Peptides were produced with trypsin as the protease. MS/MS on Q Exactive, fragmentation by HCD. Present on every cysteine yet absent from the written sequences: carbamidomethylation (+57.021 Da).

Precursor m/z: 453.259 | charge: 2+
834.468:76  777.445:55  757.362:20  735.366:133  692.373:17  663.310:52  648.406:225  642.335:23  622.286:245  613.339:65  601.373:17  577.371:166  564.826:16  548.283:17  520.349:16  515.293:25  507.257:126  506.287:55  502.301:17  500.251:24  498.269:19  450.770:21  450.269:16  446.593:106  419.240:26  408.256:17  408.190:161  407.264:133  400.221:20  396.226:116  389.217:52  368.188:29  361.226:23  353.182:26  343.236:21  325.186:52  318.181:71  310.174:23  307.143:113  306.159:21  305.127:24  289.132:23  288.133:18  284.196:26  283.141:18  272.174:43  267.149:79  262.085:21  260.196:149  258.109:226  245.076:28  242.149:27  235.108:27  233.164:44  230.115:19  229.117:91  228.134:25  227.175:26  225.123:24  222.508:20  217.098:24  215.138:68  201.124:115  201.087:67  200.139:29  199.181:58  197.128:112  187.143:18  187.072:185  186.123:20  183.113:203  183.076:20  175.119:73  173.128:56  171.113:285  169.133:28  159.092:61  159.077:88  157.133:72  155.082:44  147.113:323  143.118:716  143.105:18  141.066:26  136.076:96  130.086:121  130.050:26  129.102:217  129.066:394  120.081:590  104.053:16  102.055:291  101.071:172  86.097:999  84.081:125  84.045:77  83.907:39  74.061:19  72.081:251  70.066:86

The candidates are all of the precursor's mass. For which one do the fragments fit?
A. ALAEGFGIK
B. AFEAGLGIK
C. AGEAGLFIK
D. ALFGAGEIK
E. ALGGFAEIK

C.

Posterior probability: 99%
Marked peaks: 84.05 (E-H2O immonium), 84.08 (K-NH3 immonium), 86.10 (L/I immonium), 101.07 (a2), 102.06 (E immonium), 120.08 (F immonium), 129.07 (b2), 129.10 (y1-H2O), 130.09 (y1-NH3), 147.11 (y1), 230.12 (a3), 242.15 (int AGL), 258.11 (b3), 260.20 (y2), 318.18 (int GLF), 389.22 (int AGLF), 407.26 (y3), 520.35 (y4), 577.37 (y5), 648.41 (y6), 777.45 (y7), 834.47 (y8)
Another precursor seems to contribute: GLLDVTCK [z=2] - 171.11 (b2), 284.20 (b3), 307.14 (y2), 408.19 (y3), 507.26 (y4), 622.29 (y5), 735.37 (y6)